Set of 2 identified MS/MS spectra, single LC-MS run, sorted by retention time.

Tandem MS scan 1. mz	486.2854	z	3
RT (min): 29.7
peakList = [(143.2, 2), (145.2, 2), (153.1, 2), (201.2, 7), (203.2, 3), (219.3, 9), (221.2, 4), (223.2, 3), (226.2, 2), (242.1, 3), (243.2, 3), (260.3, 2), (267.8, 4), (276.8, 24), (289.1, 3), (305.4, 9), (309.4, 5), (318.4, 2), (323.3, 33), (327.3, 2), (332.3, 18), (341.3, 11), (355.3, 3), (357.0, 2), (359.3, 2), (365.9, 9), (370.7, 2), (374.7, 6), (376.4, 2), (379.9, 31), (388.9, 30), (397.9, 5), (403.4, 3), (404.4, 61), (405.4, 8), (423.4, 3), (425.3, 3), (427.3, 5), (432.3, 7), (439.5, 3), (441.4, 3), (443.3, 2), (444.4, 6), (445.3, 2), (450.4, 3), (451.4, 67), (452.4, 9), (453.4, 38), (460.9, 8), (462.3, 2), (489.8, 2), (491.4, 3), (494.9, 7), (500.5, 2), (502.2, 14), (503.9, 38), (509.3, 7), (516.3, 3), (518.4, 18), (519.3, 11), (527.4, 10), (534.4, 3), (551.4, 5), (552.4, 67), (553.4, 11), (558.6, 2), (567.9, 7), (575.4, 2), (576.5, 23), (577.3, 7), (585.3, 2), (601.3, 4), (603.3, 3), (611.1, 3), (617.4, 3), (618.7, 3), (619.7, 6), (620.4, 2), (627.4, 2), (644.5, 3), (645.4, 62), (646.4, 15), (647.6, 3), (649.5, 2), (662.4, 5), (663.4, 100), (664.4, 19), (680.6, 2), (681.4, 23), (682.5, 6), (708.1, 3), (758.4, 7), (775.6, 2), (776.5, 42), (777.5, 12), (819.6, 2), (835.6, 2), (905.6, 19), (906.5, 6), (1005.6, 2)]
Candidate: [+304.2054]-VN[+0.9840]GSLETK[+304.2054], very likely
Annotated peaks:
- 663.4: b4
- 552.4: y2
- 451.4: y1
- 645.4: b4-H2O
- 404.4: b1
- 776.5: b5
- 503.9: b7++
- 453.4: b6++
- 323.3: b4-H2O++
- 379.9: b5-H2O++
- 388.9: b5++ or y4-H2O++
- 276.8: y2++
- 681.4: y3
- 576.5: b3
- 905.6: b6
- 332.3: b4++
- 518.4: y7-H2O++
- 646.4: b4-H2O iso1
- 777.5: b5 iso1
- 341.3: y3++
- 553.4: y2 iso1
- 527.4: y7++
- 452.4: y1 iso1
- 405.4: b1 iso1
- 577.3: b3 iso1
- 906.5: b6 iso1
- 682.5: y3 iso1
- 397.9: y4++
- 491.4: a2
- 441.4: y5++
- 376.4: a1

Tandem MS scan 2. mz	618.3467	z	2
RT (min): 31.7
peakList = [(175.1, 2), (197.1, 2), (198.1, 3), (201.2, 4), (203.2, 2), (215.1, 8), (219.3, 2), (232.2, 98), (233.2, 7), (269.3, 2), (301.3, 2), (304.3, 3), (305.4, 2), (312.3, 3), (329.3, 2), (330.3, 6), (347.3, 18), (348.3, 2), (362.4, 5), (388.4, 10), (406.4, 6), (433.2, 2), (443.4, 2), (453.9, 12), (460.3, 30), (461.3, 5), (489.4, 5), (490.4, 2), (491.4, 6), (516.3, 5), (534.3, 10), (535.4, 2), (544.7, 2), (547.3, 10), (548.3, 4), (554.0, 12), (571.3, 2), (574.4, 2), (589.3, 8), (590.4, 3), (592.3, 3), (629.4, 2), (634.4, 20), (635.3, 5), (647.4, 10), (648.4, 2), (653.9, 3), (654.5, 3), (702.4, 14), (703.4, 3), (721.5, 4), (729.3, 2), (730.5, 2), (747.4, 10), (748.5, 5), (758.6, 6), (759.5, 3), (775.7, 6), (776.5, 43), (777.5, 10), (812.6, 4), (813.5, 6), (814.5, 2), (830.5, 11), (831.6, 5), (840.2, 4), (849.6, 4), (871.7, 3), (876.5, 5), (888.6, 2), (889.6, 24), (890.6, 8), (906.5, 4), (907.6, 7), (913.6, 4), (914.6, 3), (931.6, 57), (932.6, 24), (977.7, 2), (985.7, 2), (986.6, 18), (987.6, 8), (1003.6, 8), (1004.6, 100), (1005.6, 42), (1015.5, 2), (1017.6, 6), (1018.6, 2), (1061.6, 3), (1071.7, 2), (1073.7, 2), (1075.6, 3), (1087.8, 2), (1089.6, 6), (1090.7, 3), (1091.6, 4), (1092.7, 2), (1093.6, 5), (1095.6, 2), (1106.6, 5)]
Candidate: [+304.2054]-TQLEIN[+0.9840]GR, near certain
Annotated peaks:
- 1004.6: b6
- 232.2: y2
- 776.5: b4
- 1005.6: b6 iso1
- 460.3: y4
- 889.6: b5
- 347.3: y3
- 986.6: b6-H2O
- 702.4: y6
- 830.5: y7
- 647.4: b3
- 777.5: b4 iso1
- 534.3: b2
- 589.3: y5
- 890.6: b5 iso1
- 215.1: y2-NH3
- 813.5: y7-NH3
- 406.4: b1
- 330.3: y3-NH3
- 516.3: b2-H2O
- 831.6: y7 iso1
- 461.3: y4 iso1
- 703.4: y6 iso1
- 1061.6: b7
- 871.7: b5-H2O
- 590.4: y5 iso1
- 648.4: b3 iso1
- 629.4: b3-H2O
- 535.4: b2 iso1
- 814.5: y7-NH3 iso1
- 175.1: y1
- 571.3: y5-H2O

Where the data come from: The sample comes from Rattus rattus. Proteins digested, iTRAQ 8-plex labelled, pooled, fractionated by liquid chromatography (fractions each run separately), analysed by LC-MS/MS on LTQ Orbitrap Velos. Recorded for this sample: material: INS-1E insulinoma cells; strain: INS-1E. Digested with trypsin. MS2 spectra: CID, acquired on LTQ Orbitrap Velos. MS2 resolution: low (0.5 m/z tolerance).